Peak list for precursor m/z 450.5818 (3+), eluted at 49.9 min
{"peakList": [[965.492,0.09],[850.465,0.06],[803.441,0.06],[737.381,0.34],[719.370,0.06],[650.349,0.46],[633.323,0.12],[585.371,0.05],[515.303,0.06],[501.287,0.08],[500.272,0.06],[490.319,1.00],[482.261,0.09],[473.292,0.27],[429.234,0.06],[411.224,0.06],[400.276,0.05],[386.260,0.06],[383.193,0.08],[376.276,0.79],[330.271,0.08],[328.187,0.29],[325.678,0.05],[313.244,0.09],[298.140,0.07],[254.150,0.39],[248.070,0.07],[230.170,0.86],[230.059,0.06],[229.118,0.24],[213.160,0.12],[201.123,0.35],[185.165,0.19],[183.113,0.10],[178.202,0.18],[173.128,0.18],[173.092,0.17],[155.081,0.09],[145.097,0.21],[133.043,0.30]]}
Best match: ATVLDLSC[Carbamidomethyl]NK[TMT6plex]
Assignment confidence: firm
Other contenders: none found
Formula: C54[13C]4H101N14[15N]O19S
Calculated monoisotopic mass: 1348.7223 Da
Bond coverage: 7 of 9
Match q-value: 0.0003
Taxon: Mus musculus
Measured neutral mass: 1348.724 Da
Order not shown by the fragments: A1-T2, V3-L4
Fragment assignments:
133.043 → immonium C(cam)
145.097 → a2
155.081 → b2-18
173.092 → b2
173.128 → internal-TV-28
183.113 → internal-TV-18
185.165 → internal-VL-28
201.123 → internal-TV
213.160 → internal-VL
229.118 → internal-LD
230.059 → internal-SC[Carbamidomethyl]-18
230.170 → cleaved tag
248.070 → internal-SC[Carbamidomethyl]
254.150 → b3-18
325.678 → y3^2
328.187 → internal-VLD
376.276 → y1
429.234 → internal-TVLD
473.292 → y2-17
482.261 → b5-18
490.319 → y2
500.272 → b5
633.323 → y3-17
650.349 → y3
719.370 → y4-18
737.381 → y4
850.465 → y5
965.492 → y6

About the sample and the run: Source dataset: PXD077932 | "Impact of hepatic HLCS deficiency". The sample was prepared from Mus musculus. Conditions of this sample: run type: fraction series; material: liver; genotype: Hlcs floxed; time: 24 h fasted; tmt mix: eGFP-injected control and iCre-injected Hlcs liver knockout; fraction: 15. The proteins were cleaved with trypsin. Recorded with HCD fragmentation (instrument: Orbitrap Fusion Lumos).